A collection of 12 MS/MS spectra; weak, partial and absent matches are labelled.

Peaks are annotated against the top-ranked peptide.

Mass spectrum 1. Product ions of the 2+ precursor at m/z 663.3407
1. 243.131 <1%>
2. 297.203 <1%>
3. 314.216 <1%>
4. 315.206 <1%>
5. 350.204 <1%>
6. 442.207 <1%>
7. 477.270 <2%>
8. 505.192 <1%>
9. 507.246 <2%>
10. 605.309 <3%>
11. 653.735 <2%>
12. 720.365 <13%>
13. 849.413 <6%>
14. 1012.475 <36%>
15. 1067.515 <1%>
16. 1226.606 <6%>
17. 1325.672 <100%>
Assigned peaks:
mz,ion
1325.672,precursor+
1012.475,y8+
720.365,y6+
849.413,y7+
1226.606,y9+
507.246,internal K[hydroxyisobutyryl]YE
477.270,b3+
Proposed peptide: VK[hydroxyisobutyryl]YETELAMR
Confidence: low, 40%
Also possible: -
Neutral mass: 1324.667 Da

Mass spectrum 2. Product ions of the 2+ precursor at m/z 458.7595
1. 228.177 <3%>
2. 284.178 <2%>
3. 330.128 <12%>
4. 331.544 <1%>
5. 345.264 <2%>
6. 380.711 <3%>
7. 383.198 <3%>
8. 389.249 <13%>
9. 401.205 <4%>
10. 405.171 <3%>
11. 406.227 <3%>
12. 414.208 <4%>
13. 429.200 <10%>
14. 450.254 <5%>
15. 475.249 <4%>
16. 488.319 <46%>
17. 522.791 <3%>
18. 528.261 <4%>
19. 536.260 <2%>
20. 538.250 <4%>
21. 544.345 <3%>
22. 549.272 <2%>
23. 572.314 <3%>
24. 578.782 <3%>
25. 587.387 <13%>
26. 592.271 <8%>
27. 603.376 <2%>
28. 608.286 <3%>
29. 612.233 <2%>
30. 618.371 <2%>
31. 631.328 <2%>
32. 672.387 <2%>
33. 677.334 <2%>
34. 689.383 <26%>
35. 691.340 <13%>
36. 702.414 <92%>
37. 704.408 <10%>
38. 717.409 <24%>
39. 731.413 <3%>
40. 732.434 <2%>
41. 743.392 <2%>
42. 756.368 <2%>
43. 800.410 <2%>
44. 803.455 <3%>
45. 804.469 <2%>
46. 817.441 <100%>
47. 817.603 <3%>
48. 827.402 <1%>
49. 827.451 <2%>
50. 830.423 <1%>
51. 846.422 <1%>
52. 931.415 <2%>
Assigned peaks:
mz,ion
817.441,y6+
702.414,y5+
488.319,y3+
389.249,y2+
587.387,y4+
330.128,b3+
429.200,b4+
528.261,b5+
401.205,a4+
800.410,y6-NH3+
Proposed peptide: VDDVVK[hydroxyisobutyryl]R
Confidence: fairly high, 90%
Also possible: -
Neutral mass: 915.504 Da

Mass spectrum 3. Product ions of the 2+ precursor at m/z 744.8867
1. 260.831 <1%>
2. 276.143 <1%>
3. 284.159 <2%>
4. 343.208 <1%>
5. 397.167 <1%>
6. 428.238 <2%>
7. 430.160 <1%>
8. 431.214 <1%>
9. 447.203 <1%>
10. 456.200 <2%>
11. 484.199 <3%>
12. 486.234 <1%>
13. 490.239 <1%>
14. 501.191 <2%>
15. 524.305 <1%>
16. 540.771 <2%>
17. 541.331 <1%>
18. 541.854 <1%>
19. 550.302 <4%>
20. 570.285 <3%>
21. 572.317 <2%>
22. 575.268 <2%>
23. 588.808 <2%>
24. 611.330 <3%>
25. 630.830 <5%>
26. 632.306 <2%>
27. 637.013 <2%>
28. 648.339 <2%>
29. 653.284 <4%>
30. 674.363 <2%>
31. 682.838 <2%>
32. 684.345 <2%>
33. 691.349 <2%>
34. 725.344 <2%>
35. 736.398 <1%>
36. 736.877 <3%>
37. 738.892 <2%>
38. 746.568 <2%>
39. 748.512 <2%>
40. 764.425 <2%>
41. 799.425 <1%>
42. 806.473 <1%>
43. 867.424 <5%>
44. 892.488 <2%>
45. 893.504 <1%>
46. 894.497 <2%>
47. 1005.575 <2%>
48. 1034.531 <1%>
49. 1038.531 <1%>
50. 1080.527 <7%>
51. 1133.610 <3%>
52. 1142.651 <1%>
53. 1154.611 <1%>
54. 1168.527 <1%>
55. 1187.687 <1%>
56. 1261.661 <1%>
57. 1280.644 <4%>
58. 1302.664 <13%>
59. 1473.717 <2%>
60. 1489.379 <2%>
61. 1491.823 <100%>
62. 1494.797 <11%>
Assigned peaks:
mz,ion
1302.664,y9+
550.302,y4+
484.199,b4+
725.344,b6+
764.425,y5+
1005.575,y7+
892.488,y6+
456.200,a4+
1038.531,b8+
1142.651,y8+
Proposed peptide: SVC[Carbamidomethyl]HLQK[hydroxyisobutyryl]VFER
Confidence: low, 40%
Also possible: -
Neutral mass: 1487.759 Da

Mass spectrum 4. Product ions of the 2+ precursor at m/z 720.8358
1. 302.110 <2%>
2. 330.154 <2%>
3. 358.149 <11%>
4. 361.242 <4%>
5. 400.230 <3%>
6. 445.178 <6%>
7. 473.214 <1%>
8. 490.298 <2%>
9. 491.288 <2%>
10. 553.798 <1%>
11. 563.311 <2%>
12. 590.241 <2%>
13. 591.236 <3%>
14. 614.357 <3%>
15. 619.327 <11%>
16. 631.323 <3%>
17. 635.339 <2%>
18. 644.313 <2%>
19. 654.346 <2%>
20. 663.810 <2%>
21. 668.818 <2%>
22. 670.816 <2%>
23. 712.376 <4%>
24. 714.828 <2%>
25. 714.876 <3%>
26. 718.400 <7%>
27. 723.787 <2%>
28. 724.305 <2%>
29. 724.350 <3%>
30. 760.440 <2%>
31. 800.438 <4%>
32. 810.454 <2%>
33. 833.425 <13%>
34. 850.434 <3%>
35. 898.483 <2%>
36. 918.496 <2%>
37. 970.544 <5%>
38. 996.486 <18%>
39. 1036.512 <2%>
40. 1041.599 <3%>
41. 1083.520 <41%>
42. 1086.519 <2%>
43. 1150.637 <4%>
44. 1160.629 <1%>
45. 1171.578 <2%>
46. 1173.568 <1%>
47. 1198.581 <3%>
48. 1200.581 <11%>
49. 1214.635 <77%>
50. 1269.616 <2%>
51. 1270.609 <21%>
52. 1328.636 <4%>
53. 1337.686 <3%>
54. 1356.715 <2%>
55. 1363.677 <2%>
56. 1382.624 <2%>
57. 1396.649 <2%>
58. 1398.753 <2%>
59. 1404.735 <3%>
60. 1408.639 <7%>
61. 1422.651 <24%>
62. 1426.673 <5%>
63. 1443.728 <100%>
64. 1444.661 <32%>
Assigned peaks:
mz,ion
1083.520,y8+
996.486,y7+
833.425,y6+
358.149,b3+
619.327,y4+
718.400,y5+
445.178,b4+
361.242,y2+
330.154,a3+
663.810,y10++
590.241,b5-H2O+
1269.616,y9+
Proposed peptide: NGWSYDVEEK[hydroxyisobutyryl]K
Confidence: medium, 75%
Also possible: NGWSYDVEEKK[hydroxyisobutyryl] (very low, 15%)
The fragments leave the site open.
Neutral mass: 1439.657 Da

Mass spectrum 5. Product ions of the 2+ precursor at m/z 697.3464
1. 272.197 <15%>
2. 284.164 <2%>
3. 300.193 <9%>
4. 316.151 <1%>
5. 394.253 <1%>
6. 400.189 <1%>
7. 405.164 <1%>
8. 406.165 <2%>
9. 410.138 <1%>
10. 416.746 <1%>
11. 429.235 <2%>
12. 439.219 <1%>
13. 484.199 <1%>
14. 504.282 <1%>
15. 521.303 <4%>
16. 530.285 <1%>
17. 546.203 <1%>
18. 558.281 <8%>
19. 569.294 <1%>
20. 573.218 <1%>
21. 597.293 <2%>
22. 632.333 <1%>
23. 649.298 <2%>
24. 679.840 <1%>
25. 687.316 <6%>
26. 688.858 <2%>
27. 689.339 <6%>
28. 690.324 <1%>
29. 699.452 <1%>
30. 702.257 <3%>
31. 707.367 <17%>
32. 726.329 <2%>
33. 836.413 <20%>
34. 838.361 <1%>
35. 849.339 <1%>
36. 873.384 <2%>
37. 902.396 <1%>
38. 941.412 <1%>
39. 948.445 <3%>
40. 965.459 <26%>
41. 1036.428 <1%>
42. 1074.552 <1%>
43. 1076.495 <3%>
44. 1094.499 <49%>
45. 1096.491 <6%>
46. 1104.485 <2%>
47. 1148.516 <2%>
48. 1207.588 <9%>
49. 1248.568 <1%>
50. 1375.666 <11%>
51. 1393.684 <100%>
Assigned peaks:
mz,ion
1393.684,precursor+
1094.499,y9+
965.459,y8+
836.413,y7+
707.367,y6+
272.197,a2+
1207.588,y10+
300.193,b2+
558.281,b4+
687.316,b5+
521.303,y4+
1076.495,y9-H2O+
948.445,y8-NH3+
726.329,b6-H2O+
873.384,b7+
429.235,b3+
1148.516,b9+
504.282,y4-NH3+
530.285,a4+
632.333,y5-H2O+
Proposed peptide: K[Carboxymethyl]LEEEGEQFVK
Confidence: medium, 75%
Also possible: -
Neutral mass: 1392.678 Da

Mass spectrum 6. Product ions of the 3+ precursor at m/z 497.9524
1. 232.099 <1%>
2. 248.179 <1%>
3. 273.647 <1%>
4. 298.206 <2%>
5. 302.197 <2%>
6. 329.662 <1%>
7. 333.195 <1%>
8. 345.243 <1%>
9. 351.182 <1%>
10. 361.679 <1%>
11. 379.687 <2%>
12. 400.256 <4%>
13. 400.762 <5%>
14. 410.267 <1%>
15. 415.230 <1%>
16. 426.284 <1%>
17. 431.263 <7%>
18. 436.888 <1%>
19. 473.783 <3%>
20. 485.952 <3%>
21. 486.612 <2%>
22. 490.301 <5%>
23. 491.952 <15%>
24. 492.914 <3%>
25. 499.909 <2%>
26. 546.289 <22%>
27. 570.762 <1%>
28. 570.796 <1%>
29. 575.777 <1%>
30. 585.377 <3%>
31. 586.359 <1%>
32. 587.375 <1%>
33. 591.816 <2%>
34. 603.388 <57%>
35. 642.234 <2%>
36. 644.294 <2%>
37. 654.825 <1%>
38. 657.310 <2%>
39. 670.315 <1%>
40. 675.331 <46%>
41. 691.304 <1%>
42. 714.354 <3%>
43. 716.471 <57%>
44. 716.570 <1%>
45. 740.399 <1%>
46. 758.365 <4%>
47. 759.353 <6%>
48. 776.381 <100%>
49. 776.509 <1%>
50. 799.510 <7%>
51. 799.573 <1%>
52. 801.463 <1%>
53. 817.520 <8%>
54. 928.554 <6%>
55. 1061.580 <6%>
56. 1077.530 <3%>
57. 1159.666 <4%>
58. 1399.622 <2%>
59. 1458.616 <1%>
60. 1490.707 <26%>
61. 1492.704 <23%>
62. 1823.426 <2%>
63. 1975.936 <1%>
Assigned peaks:
mz,ion
776.381,y7+
716.471,b5+
603.388,b4+
675.331,y6+
546.289,y5+
491.952,precursor-H2O+++
817.520,b6+
431.263,y4+
799.510,b6-H2O+
759.353,y7-NH3+
928.554,b7-H2O+
1061.580,b8+
490.301,b3+
400.256,b6-H2O++
758.365,y7-H2O+
585.377,b4-H2O+
473.783,b7++
379.687,y7-H2O++
302.197,b4++
586.359,b4-NH3+
248.179,a2+
273.647,y5++
Proposed peptide: KFK[hydroxyisobutyryl]LITEDVQGK
Confidence: medium, 70%
Also possible: K[hydroxyisobutyryl]FKLITEDVQGK (very low, 20%)
The fragments leave the site open.
Neutral mass: 1490.835 Da

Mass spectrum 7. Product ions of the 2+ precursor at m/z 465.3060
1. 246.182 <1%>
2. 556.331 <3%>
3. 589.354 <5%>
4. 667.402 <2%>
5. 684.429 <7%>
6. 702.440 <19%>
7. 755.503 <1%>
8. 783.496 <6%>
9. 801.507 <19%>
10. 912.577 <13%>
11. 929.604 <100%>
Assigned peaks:
mz,ion
929.604,precursor+
702.440,y5+
801.507,y6+
684.429,b5+
783.496,b6+
589.354,y4+
556.331,internal VIK[hydroxyisobutyryl]E
667.402,b5-NH3+
755.503,a6+
246.182,y2+
Proposed peptide: KVIK[hydroxyisobutyryl]EVK
Confidence: fairly high, 85%
Also possible: -
Neutral mass: 928.597 Da

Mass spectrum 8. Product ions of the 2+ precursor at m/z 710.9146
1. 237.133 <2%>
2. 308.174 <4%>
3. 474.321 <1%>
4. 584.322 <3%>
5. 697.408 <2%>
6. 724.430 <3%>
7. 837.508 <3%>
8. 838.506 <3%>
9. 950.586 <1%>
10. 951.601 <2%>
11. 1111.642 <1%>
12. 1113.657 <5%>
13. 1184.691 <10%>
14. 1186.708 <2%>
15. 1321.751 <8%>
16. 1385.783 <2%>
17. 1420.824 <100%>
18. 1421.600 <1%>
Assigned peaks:
mz,ion
1420.824,precursor+
1184.691,y9+
1321.751,y10+
1113.657,y8+
308.174,b3+
724.430,y5+
584.322,b5+
837.508,y6+
697.408,b6+
237.133,b2+
474.321,y3+
950.586,y7+
Proposed peptide: VHAYIISYLK[hydroxyisobutyryl]K
Confidence: fairly high, 85%
Also possible: -
Neutral mass: 1419.815 Da

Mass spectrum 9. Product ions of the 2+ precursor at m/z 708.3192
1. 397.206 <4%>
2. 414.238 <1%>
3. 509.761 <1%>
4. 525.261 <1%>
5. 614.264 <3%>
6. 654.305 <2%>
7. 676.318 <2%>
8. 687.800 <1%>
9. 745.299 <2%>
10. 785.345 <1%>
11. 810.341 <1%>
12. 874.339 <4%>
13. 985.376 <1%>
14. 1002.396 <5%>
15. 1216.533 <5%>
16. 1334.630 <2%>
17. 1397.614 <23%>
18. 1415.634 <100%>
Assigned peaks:
mz,ion
1415.634,precursor+
1216.533,y8+
1002.396,y7+
397.206,b3-NH3+
874.339,y6+
614.264,y4+
676.318,precursor-CH4SO++
745.299,y5+
654.305,b5-NH3+
785.345,b6-NH3+
414.238,b3+
985.376,y7-NH3+
810.341,y6-CH4SO+
525.261,b4-NH3+
Proposed peptide: QAK[hydroxyisobutyryl]QEMM[Oxidation]EYR
Confidence: fairly high, 90%
Also possible: -
Neutral mass: 1414.624 Da

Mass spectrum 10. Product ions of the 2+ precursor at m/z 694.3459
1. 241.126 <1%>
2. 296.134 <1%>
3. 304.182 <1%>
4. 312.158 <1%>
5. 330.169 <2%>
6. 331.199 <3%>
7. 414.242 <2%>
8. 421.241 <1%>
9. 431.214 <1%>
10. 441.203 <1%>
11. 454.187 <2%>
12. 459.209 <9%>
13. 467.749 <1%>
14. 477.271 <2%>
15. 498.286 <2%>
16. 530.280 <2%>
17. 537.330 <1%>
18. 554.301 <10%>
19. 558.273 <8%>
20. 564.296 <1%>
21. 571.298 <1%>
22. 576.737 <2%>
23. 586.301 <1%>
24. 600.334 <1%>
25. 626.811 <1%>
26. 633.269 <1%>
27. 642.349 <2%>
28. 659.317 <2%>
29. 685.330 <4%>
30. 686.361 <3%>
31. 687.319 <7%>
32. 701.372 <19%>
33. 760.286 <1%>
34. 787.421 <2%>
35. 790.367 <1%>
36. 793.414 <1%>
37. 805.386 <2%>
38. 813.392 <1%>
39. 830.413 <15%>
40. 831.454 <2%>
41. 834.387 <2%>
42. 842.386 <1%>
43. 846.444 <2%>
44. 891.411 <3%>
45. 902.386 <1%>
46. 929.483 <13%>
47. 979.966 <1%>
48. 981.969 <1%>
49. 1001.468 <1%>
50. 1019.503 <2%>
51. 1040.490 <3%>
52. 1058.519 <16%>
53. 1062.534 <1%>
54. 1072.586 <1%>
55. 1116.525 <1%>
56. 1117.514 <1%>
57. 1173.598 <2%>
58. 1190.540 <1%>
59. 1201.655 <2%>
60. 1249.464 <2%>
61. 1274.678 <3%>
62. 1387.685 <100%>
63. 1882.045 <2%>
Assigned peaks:
mz,ion
1387.685,precursor+
701.372,y7+
1058.519,y10+
830.413,y8+
929.483,y9+
554.301,y6+
459.209,b3+
558.273,b4+
687.319,b5+
685.330,precursor-H2O++
891.411,b7+
530.280,a4+
834.387,b6+
330.169,b2+
312.158,b2-H2O+
441.203,b3-H2O+
1116.525,b10+
813.392,y8-NH3+
431.214,a3+
Proposed peptide: DK[hydroxyisobutyryl]EVEFGGPAPR
Confidence: fairly high, 85%
Also possible: -
Neutral mass: 1386.677 Da

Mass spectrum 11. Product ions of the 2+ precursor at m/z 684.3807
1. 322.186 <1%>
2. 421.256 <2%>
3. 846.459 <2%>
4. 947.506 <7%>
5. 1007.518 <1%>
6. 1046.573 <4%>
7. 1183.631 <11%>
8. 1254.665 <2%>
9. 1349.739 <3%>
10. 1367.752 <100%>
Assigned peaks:
mz,ion
1367.752,precursor+
1183.631,y9+
947.506,y7+
1046.573,y8+
1254.665,y10+
421.256,b4+
846.459,y6+
322.186,b3+
1007.518,b9+
Proposed peptide: IAHVTLNEEK[hydroxyisobutyryl]K
Confidence: fairly high, 90%
Also possible: -
Neutral mass: 1366.747 Da

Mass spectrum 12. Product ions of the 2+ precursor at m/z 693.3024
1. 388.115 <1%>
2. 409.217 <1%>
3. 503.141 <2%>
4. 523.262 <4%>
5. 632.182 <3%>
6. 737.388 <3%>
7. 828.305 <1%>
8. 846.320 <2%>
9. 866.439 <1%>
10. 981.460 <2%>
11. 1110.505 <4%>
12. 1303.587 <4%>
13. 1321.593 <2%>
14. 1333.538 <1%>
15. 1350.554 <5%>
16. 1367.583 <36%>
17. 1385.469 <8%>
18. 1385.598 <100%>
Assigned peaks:
mz,ion
1385.598,precursor+
523.262,y4+
1110.505,y8+
737.388,y5+
632.182,b5-NH3+
981.460,y7+
846.320,b6-NH3+
503.141,b4-NH3+
409.217,y3+
388.115,b3-NH3+
866.439,y6+
Proposed peptide: QM[Oxidation]EDEK[hydroxyisobutyryl]NSFR
Confidence: low, 40%
Also possible: -
Neutral mass: 1384.590 Da

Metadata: Source organism: Mus musculus. Proteins were subjected to digestion with trypsin. Spectrometer: timsTOF Pro. Note that fragments of known charge are reported as if singly charged.